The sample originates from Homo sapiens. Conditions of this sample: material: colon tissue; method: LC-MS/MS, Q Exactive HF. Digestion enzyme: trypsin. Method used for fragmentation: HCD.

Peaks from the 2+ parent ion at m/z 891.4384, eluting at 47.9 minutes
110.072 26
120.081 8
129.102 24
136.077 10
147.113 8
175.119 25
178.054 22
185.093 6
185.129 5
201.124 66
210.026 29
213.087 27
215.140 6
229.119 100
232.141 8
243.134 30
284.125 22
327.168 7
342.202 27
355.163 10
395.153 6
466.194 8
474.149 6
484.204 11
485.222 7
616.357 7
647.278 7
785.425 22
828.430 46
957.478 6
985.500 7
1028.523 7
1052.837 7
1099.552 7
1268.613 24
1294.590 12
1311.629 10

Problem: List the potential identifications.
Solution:
#1 DILEPDAAEPDVQ(+0.98)RGR | 0.90
#2 DILEPDAAEPDVQR(+0.98)GR | 0.10
The site of the modification is ambiguous.

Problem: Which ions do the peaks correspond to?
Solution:
175.12	y1
185.09	int(PD-28)
201.12	a2
213.09	int(PD)
215.14	int(LE-28)
229.12	b2
232.14	y2
243.13	int(LE)
284.13	int(PDA)
342.20	b3
355.16	int(PDAA)
484.20	int(PDAAE)
616.36	y5
828.43	y7
957.48	y8
1028.52	y9
1099.55	y10
1294.59	y12-17
1311.63	y12

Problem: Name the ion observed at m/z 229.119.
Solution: Identity of m/z 229.119: b2 - the first 2 residues (DI), charge 1+.

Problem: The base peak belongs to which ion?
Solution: The signal at m/z 229.119 is annotated b2: the first 2 residues (DI), charge 1+.

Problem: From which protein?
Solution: Gasdermin-D (GSDMD, P57764), residues 63 to 78.